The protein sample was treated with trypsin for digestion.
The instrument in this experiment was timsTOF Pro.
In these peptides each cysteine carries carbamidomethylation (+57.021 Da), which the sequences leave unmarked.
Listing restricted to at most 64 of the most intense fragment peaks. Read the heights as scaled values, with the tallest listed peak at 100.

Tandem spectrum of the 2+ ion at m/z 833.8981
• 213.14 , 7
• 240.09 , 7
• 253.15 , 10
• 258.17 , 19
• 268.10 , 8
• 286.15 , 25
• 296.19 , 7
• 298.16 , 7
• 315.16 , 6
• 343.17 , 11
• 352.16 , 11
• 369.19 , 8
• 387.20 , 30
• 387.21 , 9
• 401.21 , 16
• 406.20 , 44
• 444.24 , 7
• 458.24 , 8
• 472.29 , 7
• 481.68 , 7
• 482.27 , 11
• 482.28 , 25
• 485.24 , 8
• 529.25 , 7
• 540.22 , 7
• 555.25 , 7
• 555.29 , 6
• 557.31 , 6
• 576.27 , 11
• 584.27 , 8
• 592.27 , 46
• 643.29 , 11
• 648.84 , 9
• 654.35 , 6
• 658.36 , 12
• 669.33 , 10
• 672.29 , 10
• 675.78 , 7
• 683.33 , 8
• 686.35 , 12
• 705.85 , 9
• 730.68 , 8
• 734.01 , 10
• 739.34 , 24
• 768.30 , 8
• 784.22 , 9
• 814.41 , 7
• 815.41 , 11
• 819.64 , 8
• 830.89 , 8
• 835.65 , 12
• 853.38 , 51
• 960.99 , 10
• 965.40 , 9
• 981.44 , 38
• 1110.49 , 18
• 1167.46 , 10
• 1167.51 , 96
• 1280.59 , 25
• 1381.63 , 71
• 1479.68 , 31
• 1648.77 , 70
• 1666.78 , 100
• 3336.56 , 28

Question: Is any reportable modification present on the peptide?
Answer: None to report.

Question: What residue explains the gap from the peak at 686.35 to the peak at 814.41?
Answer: Gap 128.06: glutamine (Q), residue mass 128.06.

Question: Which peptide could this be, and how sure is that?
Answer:
1. WVTLGEQNFGEGSSR [99%]

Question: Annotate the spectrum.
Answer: 286.15: b2 | 369.19: b3-H2O | 387.20: b3 | 406.20: y4 | 482.28: b4-H2O | 557.31: b5 | 584.27: y11^2+ | 592.27: y6 | 658.36: a6 | 686.35: b6 | 739.34: y7 | 814.41: b7 | 853.38: y8 | 981.44: y9 | 1110.49: y10 | 1167.51: y11 | 1280.59: y12 | 1381.63: y13 | 1666.78: prec

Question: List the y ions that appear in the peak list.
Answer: y4, y6, y7, y8, y9, y10, y11, y12 and y13.